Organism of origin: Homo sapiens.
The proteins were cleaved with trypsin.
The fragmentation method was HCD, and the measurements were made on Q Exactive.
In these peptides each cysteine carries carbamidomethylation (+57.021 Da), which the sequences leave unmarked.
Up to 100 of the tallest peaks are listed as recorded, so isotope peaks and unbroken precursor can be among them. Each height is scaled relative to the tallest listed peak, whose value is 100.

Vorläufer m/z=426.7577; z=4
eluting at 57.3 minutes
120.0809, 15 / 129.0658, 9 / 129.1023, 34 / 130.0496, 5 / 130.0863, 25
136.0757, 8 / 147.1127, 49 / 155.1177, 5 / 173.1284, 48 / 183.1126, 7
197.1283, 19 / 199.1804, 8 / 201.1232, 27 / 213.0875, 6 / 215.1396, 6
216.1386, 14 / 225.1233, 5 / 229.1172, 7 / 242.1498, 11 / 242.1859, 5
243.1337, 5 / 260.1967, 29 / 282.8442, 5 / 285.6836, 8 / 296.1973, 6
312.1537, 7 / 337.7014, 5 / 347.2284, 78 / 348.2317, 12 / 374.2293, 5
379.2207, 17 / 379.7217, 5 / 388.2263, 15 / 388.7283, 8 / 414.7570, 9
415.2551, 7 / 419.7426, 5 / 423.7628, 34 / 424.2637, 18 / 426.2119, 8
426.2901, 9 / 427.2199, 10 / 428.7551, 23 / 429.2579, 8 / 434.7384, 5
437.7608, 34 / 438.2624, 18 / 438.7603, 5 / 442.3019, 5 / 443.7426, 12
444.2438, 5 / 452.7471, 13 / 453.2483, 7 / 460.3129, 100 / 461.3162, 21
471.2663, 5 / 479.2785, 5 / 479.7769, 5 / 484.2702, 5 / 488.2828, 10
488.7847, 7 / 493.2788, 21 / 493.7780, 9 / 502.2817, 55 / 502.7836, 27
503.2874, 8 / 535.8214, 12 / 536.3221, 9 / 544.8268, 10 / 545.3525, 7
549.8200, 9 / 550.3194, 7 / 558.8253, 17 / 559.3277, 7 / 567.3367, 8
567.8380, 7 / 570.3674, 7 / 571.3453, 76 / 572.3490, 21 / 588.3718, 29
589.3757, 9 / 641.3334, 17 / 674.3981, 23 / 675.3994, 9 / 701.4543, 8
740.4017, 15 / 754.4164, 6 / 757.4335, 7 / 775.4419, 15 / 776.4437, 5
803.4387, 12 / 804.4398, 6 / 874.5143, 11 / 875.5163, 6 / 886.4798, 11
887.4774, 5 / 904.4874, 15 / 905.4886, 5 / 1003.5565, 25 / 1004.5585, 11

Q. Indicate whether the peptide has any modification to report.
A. No modification to report.

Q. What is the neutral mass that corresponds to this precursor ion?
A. From (m/z − 1.00728) × 4 we get 1703.002 Da.

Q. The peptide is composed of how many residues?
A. 14 residues long.

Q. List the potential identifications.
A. RKFLETVELQISLK
Estimated confidence: near certain
Could also be: n/a

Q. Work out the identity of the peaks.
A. 120.0809 Imm-F | 129.1023 y1-H2O | 130.0863 y1-NH3 | 147.1127 y1 | 173.1284 int TV-CO | 183.1126 int TV-H2O | 201.1232 int TV | 215.1396 int LE-CO | 225.1233 int LE-H2O | 229.1172 int VE | 242.1498 int LQ | 242.1859 y2-H2O | 243.1337 int LE | 260.1967 y2 | 285.6836 y5-H2O^2 | 337.7014 b5^2 | 347.2284 y3 | 348.2317 y3 M+1 | 379.2207 b6-H2O^2 | 379.7217 b6-H2O^2 M+1 | 388.2263 b6^2 | 388.7283 b6^2 M+1 | 428.7551 b7-H2O^2 | 429.2579 b7-H2O^2 M+1 | 437.7608 b7^2 | 438.2624 b7^2 M+1 | 438.7603 b7^2 M+2 | 442.3019 y4-H2O | 460.3129 y4 | 461.3162 y4 M+1 | 493.2788 b8-H2O^2 | 493.7780 b8-H2O^2 M+1 | 502.2817 b8^2 | 502.7836 b8^2 M+1 | 503.2874 b8^2 M+2 | 545.3525 b4 | 549.8200 b9-H2O^2 | 550.3194 b9-H2O^2 M+1 | 558.8253 b9^2 | 559.3277 b9^2 M+1 | 571.3453 y5-NH3 | 572.3490 y5-NH3 M+1 | 588.3718 y5 | 589.3757 y5 M+1 | 674.3981 b5 | 675.3994 b5 M+1 | 701.4543 y6 | 757.4335 b6-H2O | 775.4419 b6 | 776.4437 b6 M+1 | 874.5143 b7 | 875.5163 b7 M+1 | 1003.5565 b8 | 1004.5585 b8 M+1

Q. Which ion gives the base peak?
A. m/z: 460.3129 | Ion: y4 | Description: the last 4 residues (ISLK), charge 1+

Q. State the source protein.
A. Large ribosomal subunit protein uL1 (RPL10A, P62906), residues 26 to 39.

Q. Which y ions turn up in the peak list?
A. y1, y2, y3, y4, y5 and y6.

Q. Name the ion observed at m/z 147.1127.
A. The peak at m/z 147.1127 comes from y1, that is, the last residue (K), charge 1+.